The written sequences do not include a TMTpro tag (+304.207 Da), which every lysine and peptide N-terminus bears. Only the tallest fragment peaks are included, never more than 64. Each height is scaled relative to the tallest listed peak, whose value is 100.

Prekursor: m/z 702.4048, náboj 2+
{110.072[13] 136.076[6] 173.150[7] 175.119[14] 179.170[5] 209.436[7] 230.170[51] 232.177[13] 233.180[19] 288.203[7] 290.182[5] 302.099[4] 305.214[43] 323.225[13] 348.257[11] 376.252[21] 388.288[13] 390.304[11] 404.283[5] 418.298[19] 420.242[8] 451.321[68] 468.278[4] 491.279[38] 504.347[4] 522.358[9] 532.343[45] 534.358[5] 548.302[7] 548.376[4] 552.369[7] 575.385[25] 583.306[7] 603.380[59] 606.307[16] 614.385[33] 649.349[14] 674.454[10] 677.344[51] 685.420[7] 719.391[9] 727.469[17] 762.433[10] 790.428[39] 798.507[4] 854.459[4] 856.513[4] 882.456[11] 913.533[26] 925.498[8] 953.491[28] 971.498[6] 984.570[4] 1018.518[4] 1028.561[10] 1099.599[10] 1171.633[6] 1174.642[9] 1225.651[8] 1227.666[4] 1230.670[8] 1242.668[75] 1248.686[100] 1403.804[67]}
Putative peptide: ADGELYK
How sure: very strong
Alternative assignments: n/a
Mods: only the fixed ones
Monoisotopic mass: 1402.7953 Da
Error: -0.2 ppm
Share of listed intensity explained: 43%
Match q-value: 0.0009
Protein's organism: Homo sapiens
Order taken from the database: none
Matched peaks: y1 (451.32), precursor (1403.80), b4 (677.34), tag ion (305.21), b5 (790.43), b2 (491.28), y2 (614.39), b6 (953.49), y5 (913.53), b1 (376.25), y3 (727.47), a4 (649.35), a1 (348.26), y6 (1028.56), a5 (762.43), a6 (925.50), y4-NH3 2+ (420.24), b3 (548.30), imm. Y (136.08), int. DGE (302.10), y4 (856.51)

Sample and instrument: Organism of origin: Homo sapiens. Digestion of the proteins employed trypsin. Recorded on Q Exactive HF-X. The peak lists were processed by MaxQuant, which moves fragments of known charge to their 1+ m/z.